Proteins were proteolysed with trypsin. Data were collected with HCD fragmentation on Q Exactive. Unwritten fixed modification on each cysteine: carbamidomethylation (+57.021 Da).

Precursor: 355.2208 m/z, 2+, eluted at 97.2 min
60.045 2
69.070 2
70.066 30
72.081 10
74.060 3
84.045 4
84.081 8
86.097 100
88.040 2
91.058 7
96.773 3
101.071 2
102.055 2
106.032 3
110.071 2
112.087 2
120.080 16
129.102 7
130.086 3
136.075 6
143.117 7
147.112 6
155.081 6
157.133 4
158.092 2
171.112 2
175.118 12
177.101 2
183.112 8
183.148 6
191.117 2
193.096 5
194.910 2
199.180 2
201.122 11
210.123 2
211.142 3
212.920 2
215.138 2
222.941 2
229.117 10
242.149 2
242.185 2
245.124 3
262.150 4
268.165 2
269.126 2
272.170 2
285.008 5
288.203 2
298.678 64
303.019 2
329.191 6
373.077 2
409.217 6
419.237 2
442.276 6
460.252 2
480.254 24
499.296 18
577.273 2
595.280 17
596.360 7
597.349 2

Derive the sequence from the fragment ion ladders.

The precursor sits at m/z 355.2208 with charge 2+, so the neutral mass is 708.427 Da.

The y ions, taken from the C-terminus, build up from water plus a proton (19.018):
y1 175.118: +156.100 = R
y2 272.170: +97.052 = P
y3 329.191: +57.021 = G
y4 442.276: +113.085 = L/I
y5 499.296: +57.020 = G
Between the last y ion and the whole peptide (MH+): 210.14 = possibly L/I + P (order not shown)

The b-ion series, read from the N-terminus, with a start of 1.007 (one proton):
b2 211.142: +210.135 = possibly L/I + P (order not shown)
b3 268.165: +57.023 = G

That gives <gap 210.135>GLGPR; these steps do not settle the rest. Mass does not tell L from I, so L stands for either.

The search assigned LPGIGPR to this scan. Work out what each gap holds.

LP accounts for the 210.135 gap (calc. 210.137).
Total: 708.428 Da calculated, 708.427 Da from the precursor.

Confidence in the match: secure, 99%
Ions assigned: 70.066 immonium P; 86.097 immonium L/I; 112.087 immonium R-NH3; 143.117 int(GI-CO); 155.081 int(PG); 158.092 y1-NH3; 171.112 int(GI); 175.118 y1; 183.148 a2; 211.142 b2; 268.165 b3; 272.170 y2; 298.678 y6²⁺; 329.191 y3; 442.276 y4; 499.296 y5